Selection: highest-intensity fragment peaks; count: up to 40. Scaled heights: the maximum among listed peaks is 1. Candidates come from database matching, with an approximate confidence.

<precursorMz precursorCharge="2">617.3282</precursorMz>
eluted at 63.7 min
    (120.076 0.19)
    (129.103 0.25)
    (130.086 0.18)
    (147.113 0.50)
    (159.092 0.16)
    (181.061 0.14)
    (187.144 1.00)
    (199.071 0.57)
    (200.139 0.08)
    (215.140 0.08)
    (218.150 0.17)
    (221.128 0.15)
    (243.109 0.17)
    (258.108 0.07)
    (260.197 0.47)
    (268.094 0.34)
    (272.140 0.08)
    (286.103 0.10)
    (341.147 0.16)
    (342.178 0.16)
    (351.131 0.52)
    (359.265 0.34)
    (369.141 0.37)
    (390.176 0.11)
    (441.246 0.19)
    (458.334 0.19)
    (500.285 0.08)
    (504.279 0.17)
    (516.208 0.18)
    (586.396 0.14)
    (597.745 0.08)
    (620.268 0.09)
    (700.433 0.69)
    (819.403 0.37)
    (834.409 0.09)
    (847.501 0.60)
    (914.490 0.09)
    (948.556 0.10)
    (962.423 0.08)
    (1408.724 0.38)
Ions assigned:
147.113 y1
260.197 y2
359.265 y3
458.334 y4
586.396 y5
700.433 y6
847.501 y7
948.556 y8
199.071 b2
286.103 b3
129.103 y1-H2O
130.086 y1-NH3
181.061 b2-H2O
268.094 b3-H2O
369.141 b4-H2O
516.208 b5-H2O
258.108 a3
243.109 internal NQ
342.178 internal NQV
390.176 internal FNQ
441.246 internal NQVV
Matches: {"TN[Ammonia-loss]STFNQVVLK": "fair, 75%"}

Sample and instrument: Organisms in this study: Homo sapiens and Mus musculus. Proteins were subjected to digestion with trypsin. Analysis was carried out on Q Exactive.